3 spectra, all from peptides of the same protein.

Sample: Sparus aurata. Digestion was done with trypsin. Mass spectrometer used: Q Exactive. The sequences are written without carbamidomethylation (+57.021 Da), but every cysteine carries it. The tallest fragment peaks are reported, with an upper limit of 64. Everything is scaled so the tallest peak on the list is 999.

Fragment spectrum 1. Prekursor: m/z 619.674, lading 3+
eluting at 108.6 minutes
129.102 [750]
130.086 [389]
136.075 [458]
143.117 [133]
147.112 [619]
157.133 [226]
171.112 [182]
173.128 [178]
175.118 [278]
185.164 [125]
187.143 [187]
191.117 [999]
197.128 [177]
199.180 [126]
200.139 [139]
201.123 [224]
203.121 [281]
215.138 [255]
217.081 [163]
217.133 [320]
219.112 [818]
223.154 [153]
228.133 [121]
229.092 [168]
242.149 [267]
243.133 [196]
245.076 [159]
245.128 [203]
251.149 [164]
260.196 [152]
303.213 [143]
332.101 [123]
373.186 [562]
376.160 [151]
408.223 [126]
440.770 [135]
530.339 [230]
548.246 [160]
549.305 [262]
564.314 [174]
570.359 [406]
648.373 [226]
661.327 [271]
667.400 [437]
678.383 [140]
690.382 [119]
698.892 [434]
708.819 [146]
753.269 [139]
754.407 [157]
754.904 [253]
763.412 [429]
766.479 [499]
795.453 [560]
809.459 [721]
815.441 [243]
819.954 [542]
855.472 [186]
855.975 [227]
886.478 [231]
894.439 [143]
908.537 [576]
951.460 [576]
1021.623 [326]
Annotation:
  147.112 y1 +K
  303.213 y2 +R
  530.339 y4 +NI
  667.400 y5 +H
  795.453 y6 +Q
  908.537 y7 +L
  1021.623 y8 +L
  698.892 y11++ +NNF
  763.412 y12++ +E
  819.954 y13++ +L
  855.472 y14++ +A
  219.112 b2 +FA
  129.102 y1-H2O
  130.086 y1-NH3
  200.139 y3-NH3++
  690.382 y11-NH3++
  754.407 y12-H2O++
  754.904 y12-NH3++
  191.117 a2
  376.160 internal-NNF
  855.975 y14++ M+1
Suggested sequence: FALENNFLLQHNIRK
Assignment confidence: 99%
Runners-up: none found
Probable co-eluting peptide: LNRLPSAGVGDMVMATVK, 3+, precursor 620.34. Ions: b2 228.133, y5 549.305, y6 648.373, b8 809.459, y8 894.439, y9 951.460

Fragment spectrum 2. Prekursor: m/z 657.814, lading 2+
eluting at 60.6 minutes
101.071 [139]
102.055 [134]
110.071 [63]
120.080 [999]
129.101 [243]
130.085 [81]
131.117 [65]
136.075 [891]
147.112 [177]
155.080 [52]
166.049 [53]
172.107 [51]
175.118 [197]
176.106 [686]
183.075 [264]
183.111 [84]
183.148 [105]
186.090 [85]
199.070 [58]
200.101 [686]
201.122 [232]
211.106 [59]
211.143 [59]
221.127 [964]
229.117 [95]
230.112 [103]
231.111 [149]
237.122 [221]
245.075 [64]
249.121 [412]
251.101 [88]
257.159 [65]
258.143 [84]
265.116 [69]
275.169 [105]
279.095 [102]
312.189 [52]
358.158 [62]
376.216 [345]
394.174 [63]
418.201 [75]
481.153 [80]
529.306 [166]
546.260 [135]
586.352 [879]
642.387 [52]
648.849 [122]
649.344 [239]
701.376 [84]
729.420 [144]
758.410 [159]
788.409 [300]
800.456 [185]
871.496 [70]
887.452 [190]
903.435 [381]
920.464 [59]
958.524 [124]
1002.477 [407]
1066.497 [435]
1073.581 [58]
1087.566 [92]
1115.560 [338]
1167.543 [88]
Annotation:
  147.112 y1 +K
  275.169 y2 +Q
  376.216 y3 +T
  586.352 y5 +PI
  701.376 y6 +D
  788.409 y7 +S
  903.435 y8 +D
  1066.497 y9 +Y
  1167.543 y10 +T
  249.121 b2 +FT
  129.101 y1-H2O
  130.085 y1-NH3
  257.159 y2-H2O
  258.143 y2-NH3
  231.111 b2-H2O
  394.174 b3-H2O
  221.127 a2
  183.148 internal-PI-CO
  211.143 internal-PI
  230.112 internal-TQ
  237.122 internal-TY-CO
  251.101 internal-YD-CO
  265.116 internal-TY
  279.095 internal-YD
  312.189 internal-PIT
  481.153 internal-YDSD
  101.071 immonium Q
  120.080 immonium F
  136.075 immonium Y
Suggested sequence: FTYDSDPITQK
Assignment confidence: 99%
Runners-up: none found
Probable co-eluting peptide: EVESAASLPLGSR, 2+, precursor 658.34. Ions: y1 175.118, b2 229.117, b3 358.158, y5 529.306, y6 642.387, y7 729.420, y8 800.456, y9 871.496, y10 958.524, y11 1087.566

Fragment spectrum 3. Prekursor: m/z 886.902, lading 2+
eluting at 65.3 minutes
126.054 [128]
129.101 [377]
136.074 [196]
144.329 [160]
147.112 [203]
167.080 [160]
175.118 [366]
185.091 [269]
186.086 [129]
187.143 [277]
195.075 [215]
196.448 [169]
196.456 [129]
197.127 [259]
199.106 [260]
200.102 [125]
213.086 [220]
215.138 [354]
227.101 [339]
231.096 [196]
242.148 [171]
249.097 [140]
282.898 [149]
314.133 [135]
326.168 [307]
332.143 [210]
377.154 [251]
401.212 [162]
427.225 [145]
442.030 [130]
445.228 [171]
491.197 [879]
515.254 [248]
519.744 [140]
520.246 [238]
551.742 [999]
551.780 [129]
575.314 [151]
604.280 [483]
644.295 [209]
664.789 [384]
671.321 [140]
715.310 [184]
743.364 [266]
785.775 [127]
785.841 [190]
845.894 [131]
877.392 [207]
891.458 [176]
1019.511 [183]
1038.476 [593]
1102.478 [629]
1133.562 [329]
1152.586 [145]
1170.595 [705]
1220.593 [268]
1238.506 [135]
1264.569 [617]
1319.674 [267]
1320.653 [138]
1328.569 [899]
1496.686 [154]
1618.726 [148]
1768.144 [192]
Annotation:
  175.118 y1 +R
  401.212 y3 +PE
  515.254 y4 +N
  644.295 y5 +E
  743.364 y6 +V
  1102.478 y9 +PM[+15.9949]D
  551.742 y9++
  1328.569 y11 +PE
  664.789 y11++
  715.310 y12++ +T
  215.138 b2 +LT
  445.228 b4 +ET
  671.321 b6 +PE
  1038.476 y9-CH4SO
  519.744 y9-CH4SO++
  1264.569 y11-CH4SO
  197.127 b2-H2O
  326.168 b3-H2O
  187.143 a2
  314.133 internal-TET-H2O
  332.143 internal-TET
Suggested sequence: LTETPEPM[+15.9949]DVENPER
Assignment confidence: 99%
Runners-up: none found

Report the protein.
Signal transducer and activator of transcription (STAT1, A0A671XHP9).

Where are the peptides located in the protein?
FALENNFLLQHNIRK (71-85), FTYDSDPITQK (285-295), LTETPEPMDVENPER (680-694).

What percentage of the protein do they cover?
41/763 residues (5%).